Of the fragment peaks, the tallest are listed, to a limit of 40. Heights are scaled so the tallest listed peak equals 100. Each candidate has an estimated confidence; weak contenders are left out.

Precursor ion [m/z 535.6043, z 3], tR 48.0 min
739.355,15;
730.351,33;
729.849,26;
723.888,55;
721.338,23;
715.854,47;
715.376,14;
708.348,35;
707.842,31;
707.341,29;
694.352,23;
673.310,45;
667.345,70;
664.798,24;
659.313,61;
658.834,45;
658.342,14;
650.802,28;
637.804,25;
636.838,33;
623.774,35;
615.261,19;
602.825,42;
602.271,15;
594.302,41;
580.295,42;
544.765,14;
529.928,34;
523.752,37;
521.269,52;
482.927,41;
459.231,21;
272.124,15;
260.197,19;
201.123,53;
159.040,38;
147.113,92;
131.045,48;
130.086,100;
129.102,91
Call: (carb)-DLEVRC(cam)NRC(cam)VLK
P(correct): 90%
Chemical formula: C64H113N23O21S2 | Mass error: -0.8 ppm | Bonds covered: 6 of 11 | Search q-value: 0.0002 | Source protein: Uncharacterized protein LOC113493124 (LOC113493124, A0A7E5VEQ8) | Order not shown by the fragments: V4-C9
Peaks accounted for: 147.113 [y1] | 260.197 [y2] | 602.825 [y9++] | 667.345 [y10++] | 723.888 [y11++] | 482.927 [y11+++] | 159.040 [b1] | 272.124 [b2] | 623.774 [b9++] | 673.310 [b10++] | 729.849 [b11++] | 129.102 [y1-H2O] | 130.086 [y1-NH3] | 658.342 [y10-H2O++] | 658.834 [y10-NH3++] | 715.376 [y11-NH3++] | 615.261 [b9-NH3++] | 664.798 [b10-NH3++] | 721.338 [b11-NH3++] | 131.045 [a1] | 529.928 [precursor-NH3+++] | 730.351 [b11++ 13C]

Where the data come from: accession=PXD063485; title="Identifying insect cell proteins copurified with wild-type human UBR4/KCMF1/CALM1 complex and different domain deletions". The sample originates from Trichoplusia ni. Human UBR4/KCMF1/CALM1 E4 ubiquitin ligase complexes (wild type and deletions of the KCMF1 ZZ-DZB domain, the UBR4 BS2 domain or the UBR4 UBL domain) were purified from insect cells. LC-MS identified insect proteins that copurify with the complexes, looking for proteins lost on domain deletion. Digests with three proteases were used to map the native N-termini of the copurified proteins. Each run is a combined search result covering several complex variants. Conditions of this sample: strain: High Five cells; material: purified recombinant human UBR4/KCMF1/CALM1 complex with copurified insect proteins; extract: HisTrap affinity and size-exclusion purification. Proteins were cut into peptides with trypsin. Data were collected with HCD fragmentation on Orbitrap Exploris 480.